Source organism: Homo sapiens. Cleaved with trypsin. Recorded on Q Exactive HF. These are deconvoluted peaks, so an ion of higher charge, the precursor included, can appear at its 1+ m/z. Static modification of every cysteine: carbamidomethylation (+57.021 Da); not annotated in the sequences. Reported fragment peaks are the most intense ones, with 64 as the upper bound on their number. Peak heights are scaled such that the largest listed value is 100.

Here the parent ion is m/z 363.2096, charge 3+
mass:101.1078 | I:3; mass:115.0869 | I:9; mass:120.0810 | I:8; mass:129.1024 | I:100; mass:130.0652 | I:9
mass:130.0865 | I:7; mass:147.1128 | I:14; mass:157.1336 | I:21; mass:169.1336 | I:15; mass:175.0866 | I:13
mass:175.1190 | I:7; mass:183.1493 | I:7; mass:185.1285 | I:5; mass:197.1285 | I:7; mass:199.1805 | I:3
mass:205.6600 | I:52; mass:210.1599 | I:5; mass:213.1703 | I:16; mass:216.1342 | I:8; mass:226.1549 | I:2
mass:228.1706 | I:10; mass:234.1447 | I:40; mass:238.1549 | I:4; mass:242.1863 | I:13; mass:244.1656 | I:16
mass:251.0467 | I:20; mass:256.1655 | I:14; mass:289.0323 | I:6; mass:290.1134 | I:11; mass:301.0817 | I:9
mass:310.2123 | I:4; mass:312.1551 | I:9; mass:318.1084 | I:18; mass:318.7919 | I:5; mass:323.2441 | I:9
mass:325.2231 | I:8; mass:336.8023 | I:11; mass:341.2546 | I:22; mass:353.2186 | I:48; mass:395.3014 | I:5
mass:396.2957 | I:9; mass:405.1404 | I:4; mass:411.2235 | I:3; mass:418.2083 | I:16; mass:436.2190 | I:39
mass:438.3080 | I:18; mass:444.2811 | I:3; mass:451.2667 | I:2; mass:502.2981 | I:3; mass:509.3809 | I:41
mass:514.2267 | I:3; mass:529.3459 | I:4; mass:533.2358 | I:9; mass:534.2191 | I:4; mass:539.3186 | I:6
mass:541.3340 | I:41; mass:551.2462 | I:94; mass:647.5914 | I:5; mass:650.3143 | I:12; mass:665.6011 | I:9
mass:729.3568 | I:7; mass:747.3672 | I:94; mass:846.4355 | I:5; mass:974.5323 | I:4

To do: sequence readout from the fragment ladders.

Charge 3+ and m/z 363.2096 put the neutral mass of the precursor at 1086.607 Da.

y ions: C-terminus first, starting mass water plus a proton (19.018):
y1 147.1128: +128.0950 = K
y2 234.1447: +87.0319 = S
y 436.2190: +202.0743 = a gap, perhaps A + M, or D + S
y 551.2462: +115.0272 = D
y 650.3143: +99.0681 = V
y 747.3672: +97.0529 = P
y 846.4355: +99.0683 = V
y 974.5323: +128.0968 = K
From the last y ion to the intact peptide (MH+): 113.08 = L/I

b series, read from the N-terminus, beginning at a proton (1.007):
b2 242.1863: +241.1790 = a gap, perhaps K + L/I
b3 341.2546: +99.0683 = V
b4 438.3080: +97.0534 = P

Combined: LKVPVD[202.0743]SK. These steps give only the mass of each gap. Read L as L or I.

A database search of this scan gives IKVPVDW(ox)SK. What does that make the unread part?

The gap of 202.0743 is W(ox), calculated 202.074.
Peptide mass: 1086.607 Da (calculated).

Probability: 90%
Fragment annotation: 147.1128 (y1), 234.1447 (y2), 436.2190 (y3), 551.2462 (y4), 650.3143 (y5), 747.3672 (y6), 846.4355 (y7), 974.5323 (y8), 242.1863 (b2), 341.2546 (b3), 438.3080 (b4), 129.1024 (y1-H2O), 130.0865 (y1-NH3), 216.1342 (y2-H2O), 418.2083 (y3-H2O), 533.2358 (y4-H2O), 534.2191 (y4-NH3), 729.3568 (y6-H2O), 323.2441 (b3-H2O), 169.1336 (internal-VP-CO), 197.1285 (internal-VP), 228.1706 (internal-KV), 290.1134 (internal-W(ox)S), 312.1551 (internal-PVD), 318.1084 (internal-DW(ox)), 325.2231 (internal-KVP), 405.1404 (internal-DW(ox)S), 411.2235 (internal-VPVD), 514.2267 (internal-PVDW(ox)), 101.1078 (imm K)